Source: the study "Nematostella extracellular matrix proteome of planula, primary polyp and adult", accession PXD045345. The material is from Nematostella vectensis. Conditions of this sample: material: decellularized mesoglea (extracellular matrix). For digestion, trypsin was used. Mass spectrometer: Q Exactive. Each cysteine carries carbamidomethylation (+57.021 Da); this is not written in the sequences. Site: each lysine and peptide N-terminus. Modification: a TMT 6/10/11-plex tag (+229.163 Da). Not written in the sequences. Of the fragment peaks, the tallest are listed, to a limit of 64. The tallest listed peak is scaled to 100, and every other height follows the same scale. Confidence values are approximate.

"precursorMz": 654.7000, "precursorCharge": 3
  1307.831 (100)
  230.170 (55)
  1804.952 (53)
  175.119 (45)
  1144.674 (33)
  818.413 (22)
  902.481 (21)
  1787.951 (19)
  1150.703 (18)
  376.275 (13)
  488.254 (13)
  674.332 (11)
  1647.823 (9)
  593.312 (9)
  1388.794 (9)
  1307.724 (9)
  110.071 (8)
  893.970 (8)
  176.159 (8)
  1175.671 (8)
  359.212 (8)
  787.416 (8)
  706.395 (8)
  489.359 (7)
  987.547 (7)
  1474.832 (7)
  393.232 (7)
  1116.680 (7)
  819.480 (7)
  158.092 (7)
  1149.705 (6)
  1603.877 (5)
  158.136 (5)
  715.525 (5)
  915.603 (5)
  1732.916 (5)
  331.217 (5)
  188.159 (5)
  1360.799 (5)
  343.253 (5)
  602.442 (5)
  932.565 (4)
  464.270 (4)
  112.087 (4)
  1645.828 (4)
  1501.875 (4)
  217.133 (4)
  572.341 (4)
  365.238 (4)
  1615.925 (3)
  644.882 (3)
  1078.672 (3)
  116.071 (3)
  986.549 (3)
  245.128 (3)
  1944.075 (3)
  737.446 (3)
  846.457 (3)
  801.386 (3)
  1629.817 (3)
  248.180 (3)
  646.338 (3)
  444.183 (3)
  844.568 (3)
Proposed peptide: EEWIKPFLNGDR [99%]
Monoisotopic mass: 1961.0776 Da; Bond coverage: 9 of 11; Taxon: Nematostella vectensis; Measured neutral mass: 1961.078 Da; Order not shown by the fragments: P6-F7, G10-D11
Annotated peaks: y1 175.12 | y7 818.41 | y8 1175.67 | y9^2+ 644.88 | y10 1474.83 | y11 1603.88 | b1 359.21 | b2 488.25 | b3 674.33 | b4 787.42 | b5 1144.67 | b7 1388.79 | b8 1501.88 | b9 1615.93 | y1-NH3 158.09 | y4-NH3 444.18 | y7-NH3 801.39 | a1 331.22 | a3 646.34 | a5 1116.68 | a7 1360.80 | immonium R-NH3 112.09 | intact tag 230.17